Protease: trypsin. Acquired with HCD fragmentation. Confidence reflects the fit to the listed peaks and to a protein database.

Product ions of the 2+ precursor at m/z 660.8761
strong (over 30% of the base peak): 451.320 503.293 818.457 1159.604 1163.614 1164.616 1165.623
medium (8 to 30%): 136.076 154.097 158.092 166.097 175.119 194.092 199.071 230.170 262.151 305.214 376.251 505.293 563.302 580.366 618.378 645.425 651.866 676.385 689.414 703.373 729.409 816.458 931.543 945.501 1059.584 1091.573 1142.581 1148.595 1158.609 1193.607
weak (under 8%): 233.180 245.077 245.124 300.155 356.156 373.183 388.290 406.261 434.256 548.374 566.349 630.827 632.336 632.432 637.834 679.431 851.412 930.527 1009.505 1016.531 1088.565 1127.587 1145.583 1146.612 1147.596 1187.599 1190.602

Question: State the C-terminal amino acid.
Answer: R = arginine.

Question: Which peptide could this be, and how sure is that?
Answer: [TMTpro]-AEIAEIQSR, 99%

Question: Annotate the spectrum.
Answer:
y1 +R	175.119
y2 +S	262.151
y4 +IQ	503.293
y5 +E	632.336
y6 +A	703.373
y7 +I	816.458
y8 +E	945.501
b1 +[TMTpro]-A	376.251
b2 +E	505.293
b3 +I	618.378
b4 +A	689.414
b5 +E	818.457
b6 +I	931.543
y1-17	158.092
y2-17	245.124
y3-17	373.183
prec-18(2+)	651.866
intact tag	305.214

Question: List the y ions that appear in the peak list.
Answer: y1, y2, y4, y5, y6, y7 and y8.

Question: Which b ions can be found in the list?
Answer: b1, b2, b3, b4, b5 and b6.

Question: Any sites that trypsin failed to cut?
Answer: Missed sites: 0.